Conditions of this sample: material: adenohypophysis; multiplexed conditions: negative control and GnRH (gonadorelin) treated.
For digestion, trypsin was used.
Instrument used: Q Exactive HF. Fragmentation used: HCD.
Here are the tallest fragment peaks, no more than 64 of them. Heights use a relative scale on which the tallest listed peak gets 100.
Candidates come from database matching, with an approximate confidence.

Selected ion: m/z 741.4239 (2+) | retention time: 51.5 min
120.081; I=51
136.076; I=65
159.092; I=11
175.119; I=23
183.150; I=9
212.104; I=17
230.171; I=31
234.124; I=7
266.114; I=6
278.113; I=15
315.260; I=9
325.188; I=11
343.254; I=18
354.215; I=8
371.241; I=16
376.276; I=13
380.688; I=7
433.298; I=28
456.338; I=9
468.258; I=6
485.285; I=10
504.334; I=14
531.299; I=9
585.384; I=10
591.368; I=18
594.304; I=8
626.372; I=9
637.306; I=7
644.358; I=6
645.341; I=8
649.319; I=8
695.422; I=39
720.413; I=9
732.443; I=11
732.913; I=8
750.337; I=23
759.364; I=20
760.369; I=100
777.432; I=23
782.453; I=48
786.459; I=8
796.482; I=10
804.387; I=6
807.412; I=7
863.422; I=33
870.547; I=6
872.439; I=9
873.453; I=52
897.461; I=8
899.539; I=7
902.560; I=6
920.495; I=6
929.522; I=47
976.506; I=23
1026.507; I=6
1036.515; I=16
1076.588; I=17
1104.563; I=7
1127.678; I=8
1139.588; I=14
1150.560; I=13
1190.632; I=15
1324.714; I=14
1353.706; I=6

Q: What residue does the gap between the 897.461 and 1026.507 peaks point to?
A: For a gap of 129.046, the match is glutamate (E), with residue mass 129.043.

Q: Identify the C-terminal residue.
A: Residue: arginine (R).

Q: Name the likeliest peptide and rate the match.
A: [+229.1629]-LLEFIGFSGNR (almost certain)

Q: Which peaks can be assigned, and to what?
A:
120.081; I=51 immonium F
136.076; I=65 unassigned
159.092; I=11 unassigned
175.119; I=23 y_1
183.150; I=9 unassigned
212.104; I=17 unassigned
230.171; I=31 cleaved tag
234.124; I=7 unassigned
266.114; I=6 unassigned
278.113; I=15 unassigned
315.260; I=9 a_1
325.188; I=11 unassigned
343.254; I=18 b_1
354.215; I=8 unassigned
371.241; I=16 unassigned
376.276; I=13 unassigned
380.688; I=7 unassigned
433.298; I=28 unassigned
456.338; I=9 b_2
468.258; I=6 unassigned
485.285; I=10 unassigned
504.334; I=14 unassigned
531.299; I=9 unassigned
585.384; I=10 b_3
591.368; I=18 unassigned
594.304; I=8 unassigned
626.372; I=9 unassigned
637.306; I=7 y_6
644.358; I=6 unassigned
645.341; I=8 unassigned
649.319; I=8 unassigned
695.422; I=39 unassigned
720.413; I=9 unassigned
732.443; I=11 b_4
732.913; I=8 prec-NH3(2+)
750.337; I=23 unassigned
759.364; I=20 unassigned
760.369; I=100 unassigned
777.432; I=23 unassigned
782.453; I=48 unassigned
786.459; I=8 unassigned
796.482; I=10 unassigned
804.387; I=6 unassigned
807.412; I=7 unassigned
863.422; I=33 unassigned
870.547; I=6 unassigned
872.439; I=9 unassigned
873.453; I=52 unassigned
897.461; I=8 y_8
899.539; I=7 unassigned
902.560; I=6 b_6
920.495; I=6 unassigned
929.522; I=47 unassigned
976.506; I=23 unassigned
1026.507; I=6 y_9
1036.515; I=16 unassigned
1076.588; I=17 unassigned
1104.563; I=7 unassigned
1127.678; I=8 unassigned
1139.588; I=14 y_10
1150.560; I=13 unassigned
1190.632; I=15 unassigned
1324.714; I=14 unassigned
1353.706; I=6 unassigned

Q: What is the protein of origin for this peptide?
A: Tetratricopeptide repeat protein 39B (Ttc39b, D3ZC96), residues 257 to 267.

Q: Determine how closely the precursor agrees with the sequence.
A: m/z (calc) = 741.4193; error = +6.2 ppm.